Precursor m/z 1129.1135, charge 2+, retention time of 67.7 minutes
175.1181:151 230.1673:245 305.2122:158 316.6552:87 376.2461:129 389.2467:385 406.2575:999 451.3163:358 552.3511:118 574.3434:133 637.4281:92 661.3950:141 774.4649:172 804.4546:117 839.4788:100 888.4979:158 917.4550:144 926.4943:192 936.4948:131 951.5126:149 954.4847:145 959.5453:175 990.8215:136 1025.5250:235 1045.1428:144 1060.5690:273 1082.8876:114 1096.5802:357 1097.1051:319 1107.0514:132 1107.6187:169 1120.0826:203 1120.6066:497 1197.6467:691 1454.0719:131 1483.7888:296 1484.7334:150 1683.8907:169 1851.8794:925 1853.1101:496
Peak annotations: 175.12 [y(1) +R] | 389.25 [y(3) +LT] | 1197.65 [y(11)] | 1483.79 [y(14) +NAT] | 1683.89 [y(16) +SI] | 926.49 [y(18)²⁺ +PA] | 406.26 [b(1) +(tmtpro)-T] | 574.34 [b(3) +PA] | 661.40 [b(4) +S] | 774.46 [b(5) +I] | 888.50 [b(6) +N] | 959.55 [b(7) +A] | 1060.57 [b(8) +T] | 1120.61 [precursor-NH3²⁺] | 305.21 [tag ion]
Top hit: (tmtpro)-TPASINATPANINLADLTR, 99%
Calculated monoisotopic mass: 2256.2398 Da; Precursor error: -12.1 ppm; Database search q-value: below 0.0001; Neutral mass: 2256.212 Da; Order not shown by the fragments: P2-A3, P9-D16, L17-T18

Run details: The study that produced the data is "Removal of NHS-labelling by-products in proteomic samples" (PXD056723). The study covers Homo sapiens and Bos taurus. Experimental condition: strain: Expi293; material: cell line tryptic peptides; treatment: Tris quench. Peptides were produced with trypsin as the protease. Instrument: Orbitrap Ascend, HCD.